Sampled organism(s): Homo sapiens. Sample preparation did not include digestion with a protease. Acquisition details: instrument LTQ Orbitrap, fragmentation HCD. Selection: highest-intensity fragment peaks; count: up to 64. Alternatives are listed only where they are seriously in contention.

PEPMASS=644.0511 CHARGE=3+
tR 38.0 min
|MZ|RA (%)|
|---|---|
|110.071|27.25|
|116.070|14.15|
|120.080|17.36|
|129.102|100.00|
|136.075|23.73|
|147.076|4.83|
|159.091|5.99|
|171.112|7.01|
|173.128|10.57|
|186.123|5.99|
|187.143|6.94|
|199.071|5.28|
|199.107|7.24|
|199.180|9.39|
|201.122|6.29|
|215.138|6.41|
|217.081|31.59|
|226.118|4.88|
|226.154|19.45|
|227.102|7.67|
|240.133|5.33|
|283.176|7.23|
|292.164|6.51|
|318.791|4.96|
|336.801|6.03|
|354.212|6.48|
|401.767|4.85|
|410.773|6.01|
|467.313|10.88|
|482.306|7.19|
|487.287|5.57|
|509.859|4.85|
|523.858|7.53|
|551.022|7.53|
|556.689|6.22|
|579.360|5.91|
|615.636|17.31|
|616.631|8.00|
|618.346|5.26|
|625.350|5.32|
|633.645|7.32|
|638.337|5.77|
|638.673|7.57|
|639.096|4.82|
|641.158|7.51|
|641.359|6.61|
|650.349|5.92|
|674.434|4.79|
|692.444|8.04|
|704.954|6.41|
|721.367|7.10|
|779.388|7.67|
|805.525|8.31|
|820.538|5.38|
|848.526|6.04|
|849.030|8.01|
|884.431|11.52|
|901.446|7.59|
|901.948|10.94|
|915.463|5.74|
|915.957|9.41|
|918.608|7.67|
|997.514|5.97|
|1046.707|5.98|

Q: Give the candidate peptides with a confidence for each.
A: KPGKAPKLLIYKASSLES
Confidence: very strong, 99%

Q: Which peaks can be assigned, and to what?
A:
ion	m/z
immonium Y	136.075
y2-H2O	217.081
b2	226.154
b3	283.176
int PGKA	354.212
b8-H2O++	401.767
b8++	410.773
b9++	467.313
b5	482.306
b10++	523.858
b6	579.360
b13++	704.954
y7	721.367
b8	820.538
b16++	848.526
b16++ 13C	849.030
y8	884.431
y9	997.514
b10	1046.707

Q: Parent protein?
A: Immunoglobulin kappa variable 1-5 (IGKV1-5, P01602), residues 61 to 78.

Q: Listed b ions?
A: b2, b3, b5, b6, b8, b9, b10, b13 and b16.

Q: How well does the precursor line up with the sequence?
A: Theory gives m/z 644.0506; the error is then +0.8 ppm.

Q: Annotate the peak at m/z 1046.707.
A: The ion b10 gives the peak at m/z 1046.707; it corresponds to the first 10 residues (KPGKAPKLLI), charge 1+.